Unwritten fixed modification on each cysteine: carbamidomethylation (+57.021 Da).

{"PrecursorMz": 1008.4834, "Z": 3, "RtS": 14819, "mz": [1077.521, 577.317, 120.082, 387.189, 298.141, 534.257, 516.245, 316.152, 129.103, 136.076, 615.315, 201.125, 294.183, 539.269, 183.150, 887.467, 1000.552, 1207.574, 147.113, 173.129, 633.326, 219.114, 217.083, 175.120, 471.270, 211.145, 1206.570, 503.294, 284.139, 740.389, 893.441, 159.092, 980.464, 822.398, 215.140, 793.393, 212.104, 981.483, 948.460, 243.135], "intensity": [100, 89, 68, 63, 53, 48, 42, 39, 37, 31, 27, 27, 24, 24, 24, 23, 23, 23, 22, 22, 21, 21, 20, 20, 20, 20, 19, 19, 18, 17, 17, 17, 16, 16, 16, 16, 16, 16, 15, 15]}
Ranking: {"DTVAFVPISGWNGDNMLEPSANMPWFK": "99%"}
Formula: C138H199N33O40S2 | Calculated mass: 3022.3994 Da | Precursor error: +9.6 ppm | Matched intensity: 81% | Cleavages seen: 13 of 26 | Measured neutral mass: 3022.428 Da | Residues whose order the peaks leave open: D1-T2, P7-L17, N22-M23, P24-W25
Ion assignments:
y1	147.113
y2	294.183
y4	577.317
y6	822.398
y7	893.441
y8	980.464
y9	1077.521
y9²⁺	539.269
y10	1206.570
b2	217.083
b3	316.152
b4	387.189
b5	534.257
b6	633.326
y1-H2O	129.103
b3-H2O	298.141
b5-H2O	516.245
b6-H2O	615.315
int(TV-CO)	173.129
int(PI-CO)	183.150
int(TV)	201.125
int(PI)	211.145
int(LE-CO)	215.140
int(AF)	219.114
int(LE)	243.135
int(PW)	284.139
imm F	120.082
imm W	159.092
y10 M+1	1207.574

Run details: The sample derives from Homo sapiens. Sample conditions: material: cell line; strain: OVCA433. The experiment used HCD for fragmentation.